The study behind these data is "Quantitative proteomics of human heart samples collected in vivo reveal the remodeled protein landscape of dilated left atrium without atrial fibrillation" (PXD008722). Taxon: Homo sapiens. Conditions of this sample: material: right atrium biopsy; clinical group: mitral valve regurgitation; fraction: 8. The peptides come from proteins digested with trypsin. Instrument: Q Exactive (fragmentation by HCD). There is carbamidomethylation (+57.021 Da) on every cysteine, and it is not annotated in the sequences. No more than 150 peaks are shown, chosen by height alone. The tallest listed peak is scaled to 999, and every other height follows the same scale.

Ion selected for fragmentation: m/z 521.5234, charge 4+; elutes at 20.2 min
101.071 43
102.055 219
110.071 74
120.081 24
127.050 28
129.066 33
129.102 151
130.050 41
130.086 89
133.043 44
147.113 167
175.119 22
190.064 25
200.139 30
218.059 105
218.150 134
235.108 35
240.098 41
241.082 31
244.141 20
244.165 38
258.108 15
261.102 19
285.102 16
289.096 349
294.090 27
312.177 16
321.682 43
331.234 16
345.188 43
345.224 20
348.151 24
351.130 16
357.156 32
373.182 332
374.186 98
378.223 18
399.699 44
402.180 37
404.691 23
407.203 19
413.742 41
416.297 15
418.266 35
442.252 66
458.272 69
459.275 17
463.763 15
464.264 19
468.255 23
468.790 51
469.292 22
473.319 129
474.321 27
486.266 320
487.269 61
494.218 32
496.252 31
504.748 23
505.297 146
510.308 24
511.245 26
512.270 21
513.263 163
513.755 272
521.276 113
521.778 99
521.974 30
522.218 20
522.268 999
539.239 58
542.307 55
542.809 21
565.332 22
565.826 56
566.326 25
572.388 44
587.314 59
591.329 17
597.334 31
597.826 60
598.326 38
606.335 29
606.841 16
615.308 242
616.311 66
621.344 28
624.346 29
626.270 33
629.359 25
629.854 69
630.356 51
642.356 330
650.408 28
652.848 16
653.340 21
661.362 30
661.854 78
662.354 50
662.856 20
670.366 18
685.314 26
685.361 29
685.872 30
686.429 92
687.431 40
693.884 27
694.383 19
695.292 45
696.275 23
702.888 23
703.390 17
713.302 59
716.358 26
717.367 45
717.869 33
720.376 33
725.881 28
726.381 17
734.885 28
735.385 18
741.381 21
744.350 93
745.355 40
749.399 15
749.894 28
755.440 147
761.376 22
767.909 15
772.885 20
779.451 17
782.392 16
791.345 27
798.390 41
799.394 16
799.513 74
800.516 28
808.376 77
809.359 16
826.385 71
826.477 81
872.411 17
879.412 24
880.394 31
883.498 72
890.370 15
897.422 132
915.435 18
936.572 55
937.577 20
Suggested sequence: RSELEEQQM(+15.99)HLNVGLRK, 0.99
Mods: oxidation on M9
Elemental formula: C86H147N29O29S
Error: +0.2 ppm
Matched intensity: 38%
Bond coverage: 14 of 16
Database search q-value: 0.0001
Measured neutral mass: 2082.064 Da
Assignments: 101.071 [imm(Q)], 102.055 [imm(E)], 110.071 [imm(H)], 129.102 [y1-H2O], 130.086 [y1-NH3], 147.113 [y1], 200.139 [y3-NH3++], 244.141 [b2], 345.188 [a3], 373.182 [b3], 374.186 [b3 iso1], 416.297 [y3], 458.272 [a4], 459.275 [a4 iso1], 464.264 [int(HLNV)], 468.255 [b4-H2O], 468.790 [y8++], 469.292 [y8++ iso1], 473.319 [y4], 474.321 [y4 iso1], 486.266 [b4], 487.269 [b4 iso1], 510.308 [y9-CH4SO++], 542.307 [y9++], 542.809 [y9++ iso1], 572.388 [y5], 587.314 [a5], 597.826 [y10-NH3++], 598.326 [y10-NH3++ iso1], 606.335 [y10++], 606.841 [y10++ iso1], 615.308 [b5], 616.311 [b5 iso1], 661.854 [y11-NH3++], 662.354 [y11-NH3++ iso1], 662.856 [y11-NH3++ iso2], 670.366 [y11++], 686.429 [y6], 687.431 [y6 iso1], 702.888 [y12-CH4SO++], 703.390 [y12-CH4SO++ iso1], 716.358 [a6], 725.881 [y12-H2O++], 726.381 [y12-H2O++ iso1], 734.885 [y12++], 735.385 [y12++ iso1], 744.350 [b6], 745.355 [b6 iso1], 799.513 [y7], 800.516 [y7 iso1], 872.411 [b7], 936.572 [y8], 937.577 [y8 iso1]